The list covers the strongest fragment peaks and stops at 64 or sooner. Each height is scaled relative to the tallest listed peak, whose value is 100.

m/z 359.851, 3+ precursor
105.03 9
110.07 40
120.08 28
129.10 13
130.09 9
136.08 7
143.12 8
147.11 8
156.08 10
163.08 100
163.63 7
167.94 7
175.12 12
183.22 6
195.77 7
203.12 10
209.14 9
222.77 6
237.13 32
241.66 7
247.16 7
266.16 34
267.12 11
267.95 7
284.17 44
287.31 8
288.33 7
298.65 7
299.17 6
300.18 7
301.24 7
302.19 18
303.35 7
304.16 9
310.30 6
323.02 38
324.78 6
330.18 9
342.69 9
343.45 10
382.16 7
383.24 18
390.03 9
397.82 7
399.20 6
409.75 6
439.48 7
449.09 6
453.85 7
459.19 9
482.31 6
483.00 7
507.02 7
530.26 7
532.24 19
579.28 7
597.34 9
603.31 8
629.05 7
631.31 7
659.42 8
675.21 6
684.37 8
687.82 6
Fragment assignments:
110.07  immonium H
120.08  immonium F
129.10  y(1)-H2O+
130.09  y(1)-NH3+
147.11  y(1)+
241.66  y(4)++
266.16  y(2)-H2O+
267.12  a(2)+
284.17  y(2)+
299.17  y(5)++
330.18  b(3)-CH4SO+
342.69  y(6)++
383.24  y(3)+
482.31  y(4)+
532.24  b(5)-CH4SO+
597.34  y(5)+
631.31  b(6)-CH4SO+
684.37  y(6)+
Possible sequences:
#1 M[Oxidation]FVSDVVHK (prob. 0.99)
Molecular formula: C48H76N12O14S
Bonds covered: 6 of 8
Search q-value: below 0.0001
Protein match: Serpin domain-containing protein (CHLRE_16g679550v5, A0A2K3CV60)
Protein's organism: Chlamydomonas reinhardtii
Precursor neutral mass: 1076.531 Da
Order not shown by the fragments: M1-V3

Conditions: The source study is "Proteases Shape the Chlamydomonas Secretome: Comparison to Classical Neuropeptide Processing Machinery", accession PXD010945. Species: Chlamydomonas reinhardtii. Conditions of this sample: material: soluble secretome of mating gametes; extract: SDS-PAGE gel slice, tryptic digest. enzyme=trypsin. Acquired on Orbitrap Fusion.